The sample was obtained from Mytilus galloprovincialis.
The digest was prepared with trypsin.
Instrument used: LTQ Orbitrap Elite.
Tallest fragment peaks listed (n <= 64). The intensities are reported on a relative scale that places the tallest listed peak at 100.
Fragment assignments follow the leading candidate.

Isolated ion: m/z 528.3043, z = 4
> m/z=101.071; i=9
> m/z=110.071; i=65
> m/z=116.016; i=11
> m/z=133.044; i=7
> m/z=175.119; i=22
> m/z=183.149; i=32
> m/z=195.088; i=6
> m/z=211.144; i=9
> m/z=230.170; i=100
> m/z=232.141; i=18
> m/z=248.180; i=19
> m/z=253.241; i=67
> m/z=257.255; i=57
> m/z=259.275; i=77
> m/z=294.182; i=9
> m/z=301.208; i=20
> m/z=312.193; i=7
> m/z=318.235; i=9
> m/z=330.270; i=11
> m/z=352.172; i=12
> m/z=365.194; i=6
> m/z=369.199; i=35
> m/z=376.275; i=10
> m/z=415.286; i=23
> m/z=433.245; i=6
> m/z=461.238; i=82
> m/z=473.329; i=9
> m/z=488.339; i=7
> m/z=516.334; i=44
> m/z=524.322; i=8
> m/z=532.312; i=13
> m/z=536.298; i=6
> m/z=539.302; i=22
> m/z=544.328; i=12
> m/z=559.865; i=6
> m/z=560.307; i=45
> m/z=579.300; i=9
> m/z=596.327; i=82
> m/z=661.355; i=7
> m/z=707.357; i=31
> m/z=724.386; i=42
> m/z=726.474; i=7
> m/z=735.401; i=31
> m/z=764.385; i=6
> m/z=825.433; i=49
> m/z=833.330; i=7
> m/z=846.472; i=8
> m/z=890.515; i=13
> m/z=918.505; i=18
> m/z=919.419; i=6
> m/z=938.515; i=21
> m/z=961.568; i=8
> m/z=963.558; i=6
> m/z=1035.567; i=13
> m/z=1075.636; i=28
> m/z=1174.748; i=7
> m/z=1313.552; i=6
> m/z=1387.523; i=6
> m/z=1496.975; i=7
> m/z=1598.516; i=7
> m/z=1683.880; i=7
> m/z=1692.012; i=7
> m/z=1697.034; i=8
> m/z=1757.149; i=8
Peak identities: y1 at 175.119 | y2 at 232.141 | y3 at 369.199 | y5 at 539.302 | y6 at 596.327 | y7 at 724.386 | y8 at 825.433 | y9 at 938.515 | y10 at 1035.567 | b1 at 301.208 | b2 at 461.238 | b3 at 560.307 | b4 at 661.355 | b6 at 1075.636 | y3-NH3 at 352.172 | y6-NH3 at 579.300 | y7-NH3 at 707.357 | a2 at 433.245 | a3 at 532.312 | internal-PI-CO at 183.149 | internal-HG at 195.088 | internal-PI at 211.144 | internal-PIT-H2O at 294.182 | internal-PIT at 312.193 | internal-GGIH at 365.194 | internal-GK[TMT6plex] at 415.286 | internal-TGK[TMT6plex] at 516.334 | imm Q at 101.071 | imm H at 110.071 | imm C(cam) at 133.044 | intact tag at 230.170
Candidate: [TMT6plex]-AC[Carbamidomethyl]VTGK[TMT6plex]PITQGGIHGR (confident, 99%)
Mods: a TMT 6/10/11-plex tag on the N-terminus, carbamidomethylation on C2 and a TMT 6/10/11-plex tag on K6
Monoisotopic mass: 2109.1883 Da
Precursor error: -0.1 ppm
Share of listed intensity explained: 65%
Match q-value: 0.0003
Organism: Mytilus galloprovincialis
Measured neutral mass: 2109.188 Da
Order not shown by the fragments: G5-K6, G12-I13